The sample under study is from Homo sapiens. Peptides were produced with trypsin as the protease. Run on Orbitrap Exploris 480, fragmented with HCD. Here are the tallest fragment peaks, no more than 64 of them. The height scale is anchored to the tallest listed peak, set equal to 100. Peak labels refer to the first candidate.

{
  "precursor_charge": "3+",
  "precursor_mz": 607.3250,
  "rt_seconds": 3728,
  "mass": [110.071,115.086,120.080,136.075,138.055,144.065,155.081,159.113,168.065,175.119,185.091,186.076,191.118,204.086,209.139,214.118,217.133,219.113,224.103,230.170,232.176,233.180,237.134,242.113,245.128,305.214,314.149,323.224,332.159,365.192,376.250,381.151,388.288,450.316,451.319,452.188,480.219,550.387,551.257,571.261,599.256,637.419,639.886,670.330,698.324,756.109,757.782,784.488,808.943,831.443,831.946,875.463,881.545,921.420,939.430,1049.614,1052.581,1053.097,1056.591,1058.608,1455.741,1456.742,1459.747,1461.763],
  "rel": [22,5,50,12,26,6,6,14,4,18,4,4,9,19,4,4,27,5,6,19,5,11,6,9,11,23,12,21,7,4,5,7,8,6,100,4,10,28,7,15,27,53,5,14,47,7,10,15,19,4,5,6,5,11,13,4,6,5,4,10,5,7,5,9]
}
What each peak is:
451.319  y(1) +K[+304.2071]
550.387  y(2) +V
637.419  y(3) +S
784.488  y(4) +F
881.545  y(5) +P
219.113  b(2) +FA
599.256  b(5) +DQH
698.324  b(6) +V
939.430  b(9) +PGS
921.420  b(9)-18
191.118  a(2)
571.261  a(5)
670.330  a(6)
155.081  int PG
185.091  int SP
209.139  int HV-28
217.133  int PF-28
224.103  int PGS-18
237.134  int HV
242.113  int PGS
245.128  int PF
314.149  int SPF-18
332.159  int SPF
365.192  int QHV
381.151  int DQH
452.188  int ADQH
480.219  int DQHV
110.071  imm. H
120.080  imm. F
305.214  tag ion
Proposed peptides:
1. FADQHVPGSPFSVK[+304.2071] (high, 99%)
PTMs: a TMTpro tag on K14; Chemical formula: C78[13C]7H127N19[15N]2O23; Calculated monoisotopic mass: 1818.9589 Da; Cleavages seen: 8 of 13; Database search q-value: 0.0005; Species: Homo sapiens; Neutral mass: 1818.953 Da; Residues the ladder does not order: F1-A2, D3-H5, P7-S9